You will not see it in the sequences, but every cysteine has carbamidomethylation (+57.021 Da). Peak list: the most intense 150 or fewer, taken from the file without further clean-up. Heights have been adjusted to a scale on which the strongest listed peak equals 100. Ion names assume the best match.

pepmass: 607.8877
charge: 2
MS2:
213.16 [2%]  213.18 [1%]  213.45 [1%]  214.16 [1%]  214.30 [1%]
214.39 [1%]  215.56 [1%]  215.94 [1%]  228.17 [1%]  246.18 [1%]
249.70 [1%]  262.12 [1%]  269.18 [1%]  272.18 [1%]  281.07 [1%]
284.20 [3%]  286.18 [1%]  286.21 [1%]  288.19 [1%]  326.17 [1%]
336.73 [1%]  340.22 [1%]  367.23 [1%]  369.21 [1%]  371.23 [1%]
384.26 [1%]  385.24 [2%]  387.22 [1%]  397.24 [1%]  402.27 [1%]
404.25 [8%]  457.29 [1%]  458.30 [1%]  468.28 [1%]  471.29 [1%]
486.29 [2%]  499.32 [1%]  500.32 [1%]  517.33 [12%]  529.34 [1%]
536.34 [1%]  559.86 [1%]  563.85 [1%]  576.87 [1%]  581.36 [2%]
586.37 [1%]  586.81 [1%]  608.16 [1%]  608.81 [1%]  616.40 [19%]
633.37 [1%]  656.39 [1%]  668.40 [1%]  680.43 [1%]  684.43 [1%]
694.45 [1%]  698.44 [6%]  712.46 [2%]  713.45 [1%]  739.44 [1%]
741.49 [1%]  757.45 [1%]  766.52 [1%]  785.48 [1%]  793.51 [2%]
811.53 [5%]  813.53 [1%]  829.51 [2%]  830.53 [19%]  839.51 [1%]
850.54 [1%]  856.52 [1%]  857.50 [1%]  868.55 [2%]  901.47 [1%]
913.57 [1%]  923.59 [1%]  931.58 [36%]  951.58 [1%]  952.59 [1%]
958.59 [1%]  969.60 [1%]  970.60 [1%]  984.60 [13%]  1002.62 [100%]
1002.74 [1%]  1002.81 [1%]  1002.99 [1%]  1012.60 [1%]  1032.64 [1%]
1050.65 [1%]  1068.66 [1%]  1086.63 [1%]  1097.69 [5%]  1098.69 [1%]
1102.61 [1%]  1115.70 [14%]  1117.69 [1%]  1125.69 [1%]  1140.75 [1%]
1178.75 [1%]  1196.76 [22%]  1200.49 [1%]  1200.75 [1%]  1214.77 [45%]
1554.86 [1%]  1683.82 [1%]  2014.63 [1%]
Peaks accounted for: y2 +VK at 246.18, y4 +GT at 404.25, y5 +L at 517.33, y6 +V at 616.40, y7 +K(hib) at 830.53, y8 +T at 931.58, y9 +A at 1002.62, y10 +I at 1115.70, b2 +VI at 213.16, b3 +A at 284.20, b4 +T at 385.24, b6 +K(hib)V at 698.44, b7 +L at 811.53, b8 +G at 868.55, b9 +T at 969.60, b10 +V at 1068.66, y4-NH3 at 387.22, y5-H2O at 499.32, y8-H2O at 913.57, y8-H2O++ at 457.29, y9-H2O at 984.60, y10-H2O at 1097.69, b4-H2O at 367.23, b5-H2O at 581.36, b6-H2O at 680.43, b7-H2O at 793.51, b8-H2O at 850.54, b9-H2O at 951.58, b10-H2O at 1050.65, prec at 1214.77, int(IAT) at 286.18, int(VLGT) at 371.23, int(ATK(hib)V) at 486.29, b2 M+1 at 214.16, b9 M+1 at 970.60, y10-H2O M+1 at 1098.69
Candidate: VIATK(hib)VLGTVK (low); alternatively VLATK(hib)VLGTVK (low)
These differ only by I and L, which have the same mass.
Observed mass: 1213.761 Da

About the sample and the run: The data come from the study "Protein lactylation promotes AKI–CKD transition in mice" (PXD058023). Biological source: Mus musculus. Experimental condition: material: kidney. The digesting enzyme was trypsin. Spectrometer: timsTOF Pro. The software merged each recognised isotope cluster into one peak at charge 1.